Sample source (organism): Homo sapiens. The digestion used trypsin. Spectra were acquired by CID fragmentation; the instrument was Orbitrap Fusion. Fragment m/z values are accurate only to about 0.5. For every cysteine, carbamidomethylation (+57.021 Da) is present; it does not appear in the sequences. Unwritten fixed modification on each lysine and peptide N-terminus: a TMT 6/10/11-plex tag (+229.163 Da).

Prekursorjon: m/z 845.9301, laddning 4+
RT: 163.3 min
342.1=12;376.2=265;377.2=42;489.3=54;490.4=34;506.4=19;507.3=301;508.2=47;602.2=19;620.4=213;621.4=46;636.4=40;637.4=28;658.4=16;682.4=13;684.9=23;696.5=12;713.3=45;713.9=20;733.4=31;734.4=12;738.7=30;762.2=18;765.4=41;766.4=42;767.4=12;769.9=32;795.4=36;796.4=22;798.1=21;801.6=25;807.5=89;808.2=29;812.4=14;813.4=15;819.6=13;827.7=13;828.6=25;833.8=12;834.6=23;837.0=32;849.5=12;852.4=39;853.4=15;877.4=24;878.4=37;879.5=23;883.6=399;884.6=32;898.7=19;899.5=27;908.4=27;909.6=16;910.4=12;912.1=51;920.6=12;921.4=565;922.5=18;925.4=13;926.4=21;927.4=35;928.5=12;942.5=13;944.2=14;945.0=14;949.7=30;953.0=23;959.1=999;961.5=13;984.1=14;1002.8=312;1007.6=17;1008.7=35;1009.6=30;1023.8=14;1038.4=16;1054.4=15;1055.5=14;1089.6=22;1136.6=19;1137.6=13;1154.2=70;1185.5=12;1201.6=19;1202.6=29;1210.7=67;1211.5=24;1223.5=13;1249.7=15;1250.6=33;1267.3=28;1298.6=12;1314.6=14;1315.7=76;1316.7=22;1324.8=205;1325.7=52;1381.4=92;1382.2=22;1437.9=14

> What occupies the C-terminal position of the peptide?
The residue is lysine (K).

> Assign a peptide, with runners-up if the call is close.
GPEGPQGPPGHQGPPGPDECEILDIIMK (0.99)

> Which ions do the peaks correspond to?
376.2: y1
377.2: y1 iso1
489.3: y2-H2O
507.3: y2
508.2: y2 iso1
620.4: y3
621.4: y3 iso1
684.9: b12++
733.4: y4
734.4: y4 iso1
795.4: b6
796.4: b6 iso1
852.4: b7
853.4: b7 iso1
1089.6: b20++
1154.2: b21++
1210.7: b22++
1267.3: b23++
1324.8: b24++
1381.4: b25++

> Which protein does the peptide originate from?
Collagen alpha-1(VI) chain (COL6A1, P12109), residues 575 to 602.

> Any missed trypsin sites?
No missed cleavages.

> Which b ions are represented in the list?
b6, b7, b12, b20, b21, b22, b23, b24 and b25.